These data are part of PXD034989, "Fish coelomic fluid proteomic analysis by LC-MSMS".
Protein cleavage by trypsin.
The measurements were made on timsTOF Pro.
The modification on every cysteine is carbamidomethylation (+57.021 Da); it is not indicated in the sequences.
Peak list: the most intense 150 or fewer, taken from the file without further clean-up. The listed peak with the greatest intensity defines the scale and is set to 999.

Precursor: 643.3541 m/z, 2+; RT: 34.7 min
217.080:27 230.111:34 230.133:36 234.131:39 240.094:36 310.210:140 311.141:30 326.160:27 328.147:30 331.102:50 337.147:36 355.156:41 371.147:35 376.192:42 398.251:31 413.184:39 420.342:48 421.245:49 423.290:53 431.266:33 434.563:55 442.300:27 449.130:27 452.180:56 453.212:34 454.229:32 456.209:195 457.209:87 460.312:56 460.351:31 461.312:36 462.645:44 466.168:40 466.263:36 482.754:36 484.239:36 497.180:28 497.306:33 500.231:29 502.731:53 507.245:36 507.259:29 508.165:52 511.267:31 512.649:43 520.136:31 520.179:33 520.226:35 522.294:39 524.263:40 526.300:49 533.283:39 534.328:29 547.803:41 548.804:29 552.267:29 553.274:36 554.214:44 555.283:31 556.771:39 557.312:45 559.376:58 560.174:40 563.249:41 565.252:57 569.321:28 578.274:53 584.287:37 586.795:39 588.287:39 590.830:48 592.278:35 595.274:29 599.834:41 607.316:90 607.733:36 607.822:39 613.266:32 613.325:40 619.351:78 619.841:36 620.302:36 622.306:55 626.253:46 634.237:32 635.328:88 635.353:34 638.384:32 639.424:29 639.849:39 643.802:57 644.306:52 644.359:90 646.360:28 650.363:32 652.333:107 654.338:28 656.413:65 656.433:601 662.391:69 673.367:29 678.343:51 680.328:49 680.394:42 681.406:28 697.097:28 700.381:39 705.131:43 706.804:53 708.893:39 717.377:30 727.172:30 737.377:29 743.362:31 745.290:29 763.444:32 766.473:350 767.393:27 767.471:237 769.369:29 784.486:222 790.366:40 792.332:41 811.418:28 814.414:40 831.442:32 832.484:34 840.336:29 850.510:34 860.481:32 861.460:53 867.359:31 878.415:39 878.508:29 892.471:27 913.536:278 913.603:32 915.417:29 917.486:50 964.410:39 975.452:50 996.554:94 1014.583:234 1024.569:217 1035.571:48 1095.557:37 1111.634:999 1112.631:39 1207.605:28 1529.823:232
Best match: SSPTEQPVLLSK
Assignment confidence: near certain
Not ruled out: nothing close
PTMs: none
Formula: C56H96N14O20
Theoretical neutral mass: 1284.6925 Da
Explained intensity: 42%
Bond coverage: 8 of 11
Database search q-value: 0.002
Residues whose order the peaks leave open: L9-K12
Fragment matches:
y4 460.312
y5 559.376
y6 656.433
y7 784.486
y8 913.536
y9 1014.583
y10 1111.634
y11++ 599.834
y4-H2O 442.300
y7-H2O 766.473
y10-NH3++ 547.803
y11-H2O++ 590.830
b4-H2O 355.156
internal PVL 310.210
internal PTE 328.147
internal EQPV 454.229
internal PTEQ 456.209
internal PTEQPV 652.333
internal PTEQ 13C 457.209
y4 13C 461.312
y7-H2O 13C 767.471
y10 13C 1112.631